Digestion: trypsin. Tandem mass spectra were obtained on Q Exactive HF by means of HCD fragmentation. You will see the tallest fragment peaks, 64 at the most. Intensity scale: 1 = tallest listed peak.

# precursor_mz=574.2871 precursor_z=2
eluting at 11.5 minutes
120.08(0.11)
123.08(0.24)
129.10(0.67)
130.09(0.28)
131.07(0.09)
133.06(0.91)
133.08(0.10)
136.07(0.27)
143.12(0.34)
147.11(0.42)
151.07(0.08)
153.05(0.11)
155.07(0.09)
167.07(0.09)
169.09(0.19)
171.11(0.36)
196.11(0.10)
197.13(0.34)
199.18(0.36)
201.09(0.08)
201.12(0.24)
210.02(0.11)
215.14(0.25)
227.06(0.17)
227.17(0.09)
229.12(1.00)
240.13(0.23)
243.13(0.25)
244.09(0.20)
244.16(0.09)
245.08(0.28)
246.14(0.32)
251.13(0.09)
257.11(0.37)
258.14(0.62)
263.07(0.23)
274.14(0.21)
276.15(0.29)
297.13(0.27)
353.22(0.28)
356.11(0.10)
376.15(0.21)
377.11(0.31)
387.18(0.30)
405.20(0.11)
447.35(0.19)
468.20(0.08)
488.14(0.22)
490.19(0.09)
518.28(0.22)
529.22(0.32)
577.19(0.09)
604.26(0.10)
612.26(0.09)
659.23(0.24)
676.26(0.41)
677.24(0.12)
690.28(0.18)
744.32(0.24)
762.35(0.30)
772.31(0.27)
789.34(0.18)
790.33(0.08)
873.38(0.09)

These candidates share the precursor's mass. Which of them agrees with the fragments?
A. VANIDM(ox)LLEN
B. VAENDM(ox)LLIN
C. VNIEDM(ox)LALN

VAENDM(ox)LLIN (B). Compare the matched b and y ions: 2 for A, 6 for B and 2 for C.

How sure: 99%
Fragment matches: y1 (133.06), a2 (143.12), b2 (171.11), y2-NH3 (229.12), y2 (246.14), internal DM(ox)L (376.15), internal NDM(ox) (377.11), internal NDM(ox)L (490.19), b5 (529.22), b6-CH4SO (612.26), b6-NH3 (659.23), b6 (676.26), b7-NH3 (772.31), b7 (789.34)